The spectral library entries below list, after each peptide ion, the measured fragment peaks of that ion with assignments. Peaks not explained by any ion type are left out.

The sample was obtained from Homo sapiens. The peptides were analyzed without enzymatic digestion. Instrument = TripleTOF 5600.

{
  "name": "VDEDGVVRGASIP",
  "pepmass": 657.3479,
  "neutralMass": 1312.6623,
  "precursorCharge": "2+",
  "ms2": [[344.156,11,"b3"],[543.286,12,"b11++"],[590.807,12,"b12-H2O++"],[699.423,15,"y7"],[853.424,22,"b8-NH3"],[855.515,16,"y9"],[870.449,22,"b8"],[970.556,25,"y10"],[998.505,11,"b10"],[1057.535,23,"a11"],[1067.530,66,"b11-H2O"],[1085.543,67,"b11"],[1099.586,46,"y11"],[1170.638,90,"a12"],[1198.620,100,"b12"]]
}
Confidence: 99%